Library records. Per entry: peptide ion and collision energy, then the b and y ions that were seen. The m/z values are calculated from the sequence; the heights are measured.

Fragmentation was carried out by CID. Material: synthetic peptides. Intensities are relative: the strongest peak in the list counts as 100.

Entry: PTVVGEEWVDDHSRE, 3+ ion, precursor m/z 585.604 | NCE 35
199.108:6.0[b2] 264.630:2.0[y4(2+)] 298.176:8.0[b3] 304.162:2.0[y2] 322.143:3.0[y5(2+)]
379.657:5.0[y6(2+)] 391.194:6.0[y3] 397.245:7.0[b4] 429.191:4.0[y7(2+)] 454.266:3.0[b5]
522.231:11.0[y8(2+)] 528.253:10.0[y4] 643.279:7.0[y5] 651.273:4.0[y10(2+)] 679.784:74.0[y11(2+)]
682.810:2.0[b12(2+)] 712.351:6.0[b7] 726.326:2.0[b13(2+)] 729.318:76.0[y12(2+)] 758.306:19.0[y6]
778.852:100.0[y13(2+)] 804.376:2.0[b14(2+)] 829.376:45.0[y14(2+)] 857.375:6.0[y7] 898.430:3.0[b8]
1043.454:4.0[y8] 1172.497:1.0[y9] 1227.553:1.0[b11]

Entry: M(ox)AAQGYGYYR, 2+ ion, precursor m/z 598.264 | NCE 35
175.119:1.0[y1] 219.080:41.0[b2] 290.117:27.0[b3] 338.182:20.0[y2] 418.175:25.0[b4]
453.709:2.0[y7(2+)] 475.197:6.0[b5] 489.227:5.0[y8(2+)] 501.246:9.0[y3] 558.267:61.0[y4]
638.260:15.0[b6] 695.282:3.0[b7] 721.330:25.0[y5] 778.352:100.0[y6] 858.345:11.0[b8]
906.410:90.0[y7] 977.448:46.0[y8] 1021.408:6.0[b9] 1048.485:5.0[y9]

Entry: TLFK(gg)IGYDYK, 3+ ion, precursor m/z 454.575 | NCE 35
215.139:24.0[b2] 294.637:2.0[y4(2+)] 302.676:4.0[b4(2+)] 310.176:16.0[y2] 323.148:6.0[y5(2+)]
359.218:16.0[b5(2+)] 362.207:4.0[b3] 379.690:4.0[y6(2+)] 387.729:6.0[b6(2+)] 425.203:4.0[y3]
500.759:7.0[y7(2+)] 526.774:13.0[b8(2+)] 574.293:100.0[y8(2+)] 588.266:9.0[y4] 604.345:5.0[b4]
630.835:3.0[y9(2+)] 645.288:30.0[y5] 717.429:4.0[b5] 758.372:4.0[y6]

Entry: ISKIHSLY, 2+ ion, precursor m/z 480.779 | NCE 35
182.081:21.0[y1] 201.123:31.0[b2] 290.184:4.0[b5(2+)] 295.165:14.0[y2] 329.218:6.0[b3]
333.700:16.0[b6(2+)] 380.721:23.0[y6(2+)] 382.197:7.0[y3] 390.242:100.0[b7(2+)] 424.237:52.0[y7(2+)]
442.302:12.0[b4] 519.256:17.0[y4] 579.361:63.0[b5] 632.340:17.0[y5] 666.393:44.0[b6]
760.435:40.0[y6] 779.477:33.0[b7] 847.467:42.0[y7]

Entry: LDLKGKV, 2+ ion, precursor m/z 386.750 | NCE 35
118.086:3.0[y1] 229.118:48.0[b2] 246.181:1.0[y2] 264.163:4.0[b5(2+)] 272.694:100.0[y5(2+)]
303.203:16.0[y3] 328.211:12.0[b6(2+)] 330.208:20.0[y6(2+)] 342.202:4.0[b3] 431.298:20.0[y4]
470.297:3.0[b4] 527.319:4.0[b5] 544.382:87.0[y5] 655.414:17.0[b6] 659.409:23.0[y6]

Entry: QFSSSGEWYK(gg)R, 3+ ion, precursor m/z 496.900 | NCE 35
175.119:12.0[y1] 209.132:3.0[y2(2+)] 276.134:4.0[b2] 290.664:20.0[y3(2+)] 363.166:2.0[b3]
383.703:92.0[y4(2+)] 417.257:35.0[y2] 448.225:6.0[y5(2+)] 450.198:3.0[b4] 476.735:50.0[y6(2+)]
520.251:44.0[y7(2+)] 537.230:6.0[b5] 563.767:44.0[y8(2+)] 580.320:56.0[y3] 594.252:2.0[b6]
607.283:100.0[y9(2+)] 657.791:3.0[b10(2+)] 680.818:5.0[y10(2+)] 723.294:9.0[b7] 766.399:17.0[y4]
909.374:3.0[b8] 952.464:1.0[y6]

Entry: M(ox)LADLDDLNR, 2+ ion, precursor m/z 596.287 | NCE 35
261.127:33.0[b2] 289.162:8.0[y2] 332.164:27.0[b3] 402.246:12.0[y3] 447.191:20.0[b4]
466.228:1.0[y8(2+)] 517.273:19.0[y4] 522.770:1.0[y9(2+)] 560.275:19.0[b5] 632.300:54.0[y5]
675.302:9.0[b6] 745.384:36.0[y6] 790.329:6.0[b7] 860.411:92.0[y7] 903.413:5.0[b8]
931.448:100.0[y8] 1017.456:3.0[b9] 1044.532:4.0[y9]

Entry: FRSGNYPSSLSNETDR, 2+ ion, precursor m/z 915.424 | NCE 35
290.146:1.0[y2] 304.177:6.0[b2] 391.209:18.0[b3] 448.230:2.0[b4] 461.217:2.0[y8(2+)]
498.730:2.0[b9(2+)] 520.236:3.0[y4] 553.260:3.0[y10(2+)] 555.272:2.0[b10(2+)] 562.273:17.0[b5]
598.788:5.0[b11(2+)] 634.279:10.0[y5] 655.810:3.0[b12(2+)] 691.813:5.0[y12(2+)] 720.331:2.0[b13(2+)]
721.311:21.0[y6] 725.337:37.0[b6] 763.840:1.0[y14(2+)] 770.855:3.0[b14(2+)] 822.389:6.0[b7]
828.368:2.0[b15(2+)] 834.395:10.0[y7] 841.890:6.0[y15(2+)] 909.421:4.0[b8] 921.427:4.0[y8]
996.453:6.0[b9] 1008.459:9.0[y9] 1105.512:100.0[y10] 1109.537:14.0[b10] 1196.569:9.0[b11]
1268.575:16.0[y11] 1310.612:8.0[b12] 1382.618:4.0[y12] 1439.655:41.0[b13] 1526.672:25.0[y14]
1540.703:3.0[b14] 1655.730:74.0[b15]